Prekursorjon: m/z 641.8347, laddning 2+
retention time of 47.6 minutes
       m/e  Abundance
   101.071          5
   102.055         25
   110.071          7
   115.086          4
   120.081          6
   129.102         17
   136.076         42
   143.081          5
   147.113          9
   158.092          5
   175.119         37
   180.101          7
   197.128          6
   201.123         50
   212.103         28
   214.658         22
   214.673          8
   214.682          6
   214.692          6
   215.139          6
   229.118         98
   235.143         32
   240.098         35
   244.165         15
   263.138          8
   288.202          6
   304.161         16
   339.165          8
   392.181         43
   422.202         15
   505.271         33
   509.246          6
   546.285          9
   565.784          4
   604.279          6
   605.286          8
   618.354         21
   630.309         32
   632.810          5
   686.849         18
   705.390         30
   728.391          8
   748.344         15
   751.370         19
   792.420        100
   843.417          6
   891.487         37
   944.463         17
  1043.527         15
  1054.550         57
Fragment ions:
mz,ion
175.119,y_1
505.271,y_5
618.354,y_6
705.390,y_7
792.420,y_8
891.487,y_9
1054.550,y_10
229.118,b_2
392.181,b_3
158.092,y_1-NH3
201.123,a_2
235.143,YV-CO internal
263.138,YV internal
102.055,immonium E
136.076,immonium Y
Best hit: VEYVSSLGSSVR, confident, 99%
Theoretical neutral mass: 1281.6565 Da
Explained intensity: 61%
Source protein: Rho GTPase-activating protein 32 (Arhgap32, Q811P8)
Neutral mass: 1281.655 Da
Order not fixed by the main ion series: V1-E2, G8-V11

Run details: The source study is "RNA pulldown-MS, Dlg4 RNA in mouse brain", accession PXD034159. Sampled organism(s): Mus musculus. Sample conditions: material: brain lysate; extract: RNA pulldown eluate (biotin elution). Digestion protease: trypsin. Acquired on Q Exactive HF.